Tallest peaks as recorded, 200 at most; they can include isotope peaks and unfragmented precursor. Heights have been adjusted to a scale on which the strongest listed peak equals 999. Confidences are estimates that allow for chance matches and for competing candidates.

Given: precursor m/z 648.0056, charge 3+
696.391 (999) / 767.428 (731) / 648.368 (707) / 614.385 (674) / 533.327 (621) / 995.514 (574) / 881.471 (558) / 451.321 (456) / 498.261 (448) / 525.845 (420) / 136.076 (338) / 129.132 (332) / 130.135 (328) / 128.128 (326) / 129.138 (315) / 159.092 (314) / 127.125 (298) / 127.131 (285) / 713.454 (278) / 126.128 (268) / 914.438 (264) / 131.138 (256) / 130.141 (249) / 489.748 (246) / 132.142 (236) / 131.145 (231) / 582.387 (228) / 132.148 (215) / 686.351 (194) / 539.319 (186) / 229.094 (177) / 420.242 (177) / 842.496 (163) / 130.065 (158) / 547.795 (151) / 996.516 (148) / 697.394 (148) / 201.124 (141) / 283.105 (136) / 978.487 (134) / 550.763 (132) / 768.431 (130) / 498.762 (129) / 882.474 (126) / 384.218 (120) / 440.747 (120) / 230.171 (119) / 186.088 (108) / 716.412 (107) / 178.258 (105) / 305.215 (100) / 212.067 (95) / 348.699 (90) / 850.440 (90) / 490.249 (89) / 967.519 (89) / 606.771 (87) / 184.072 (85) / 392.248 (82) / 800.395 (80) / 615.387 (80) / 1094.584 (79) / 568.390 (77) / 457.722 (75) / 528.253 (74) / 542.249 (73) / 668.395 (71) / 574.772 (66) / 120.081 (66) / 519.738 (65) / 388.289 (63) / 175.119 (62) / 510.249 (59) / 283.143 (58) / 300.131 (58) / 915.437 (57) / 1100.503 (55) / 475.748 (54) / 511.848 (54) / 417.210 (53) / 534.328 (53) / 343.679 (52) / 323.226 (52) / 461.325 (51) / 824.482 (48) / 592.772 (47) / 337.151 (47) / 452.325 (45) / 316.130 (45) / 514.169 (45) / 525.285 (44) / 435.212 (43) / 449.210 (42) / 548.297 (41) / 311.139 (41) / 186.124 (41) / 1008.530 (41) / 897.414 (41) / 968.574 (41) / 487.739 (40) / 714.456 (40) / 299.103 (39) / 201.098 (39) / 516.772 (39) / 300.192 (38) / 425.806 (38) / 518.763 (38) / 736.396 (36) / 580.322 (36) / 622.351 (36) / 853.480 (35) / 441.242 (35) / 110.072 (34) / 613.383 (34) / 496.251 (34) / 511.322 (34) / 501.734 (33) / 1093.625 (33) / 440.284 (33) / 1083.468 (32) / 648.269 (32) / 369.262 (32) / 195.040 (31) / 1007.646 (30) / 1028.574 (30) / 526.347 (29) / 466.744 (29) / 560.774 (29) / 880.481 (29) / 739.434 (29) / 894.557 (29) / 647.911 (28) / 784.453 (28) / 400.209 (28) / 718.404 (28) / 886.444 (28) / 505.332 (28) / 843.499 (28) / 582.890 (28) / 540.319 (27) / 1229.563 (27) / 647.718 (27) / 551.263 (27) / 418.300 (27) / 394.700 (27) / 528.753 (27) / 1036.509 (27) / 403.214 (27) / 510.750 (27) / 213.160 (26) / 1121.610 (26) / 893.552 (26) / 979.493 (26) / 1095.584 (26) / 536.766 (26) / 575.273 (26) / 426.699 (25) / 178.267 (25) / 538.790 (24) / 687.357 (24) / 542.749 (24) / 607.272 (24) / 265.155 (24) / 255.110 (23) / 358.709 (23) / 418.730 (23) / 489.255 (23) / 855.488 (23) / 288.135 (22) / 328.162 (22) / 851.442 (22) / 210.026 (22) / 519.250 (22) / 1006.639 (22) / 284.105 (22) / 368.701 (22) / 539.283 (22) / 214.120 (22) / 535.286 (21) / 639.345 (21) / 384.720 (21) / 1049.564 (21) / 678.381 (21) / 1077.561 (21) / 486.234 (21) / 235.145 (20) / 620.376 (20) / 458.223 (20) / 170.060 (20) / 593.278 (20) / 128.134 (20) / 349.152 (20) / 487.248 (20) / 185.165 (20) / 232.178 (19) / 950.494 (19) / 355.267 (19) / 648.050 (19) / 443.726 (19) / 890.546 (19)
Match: [TMTpro]-SFM[Oxidation]NNWEVYK[TMTpro] (confident, 99%)
Modifications: a TMTpro tag on the N-terminus, oxidation on M3 and a TMTpro tag on K10; Precursor mass error: -0.1 ppm; Bonds covered: 9 of 9; From protein: ATP-dependent 6-phosphofructokinase, muscle type (Pfkm, P47857); Position in protein: 377-386; Protein's organism: Mus musculus; Precursor neutral mass: 1940.995 Da; Residues the ladder does not order: none
Assigned peaks: 120.081 imm F; 126.128 reporter; 127.125 reporter; 127.131 reporter; 128.128 reporter; 128.134 reporter; 129.132 reporter; 129.138 reporter; 130.135 reporter; 130.141 reporter; 131.138 reporter; 131.145 reporter; 132.142 reporter; 132.148 reporter; 136.076 imm Y; 159.092 imm W; 305.215 tag ion; 392.248 b1; 451.321 y1; 452.325 y1+i; 511.322 a2; 539.319 b2; 540.319 b2+i; 614.385 y2; 615.387 y2+i; 622.351 b3-CH4SO; 686.351 b3; 687.357 b3+i; 713.454 y3; 714.456 y3+i; 736.396 b4-CH4SO; 800.395 b4; 824.482 y4-H2O; 842.496 y4; 843.499 y4+i; 850.440 b5-CH4SO; 851.442 b5-CH4SO+i; 886.444 a5; 897.414 b5-NH3; 914.438 b5; 915.437 b5+i; 1028.574 y5; 1229.563 b7

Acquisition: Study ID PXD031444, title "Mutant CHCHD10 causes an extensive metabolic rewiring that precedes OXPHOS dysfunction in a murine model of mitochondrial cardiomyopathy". The sample originates from Mus musculus. Experimental condition: material: heart. Proteins were proteolysed with trypsin. How were the spectra acquired? On Orbitrap Fusion Lumos, using HCD.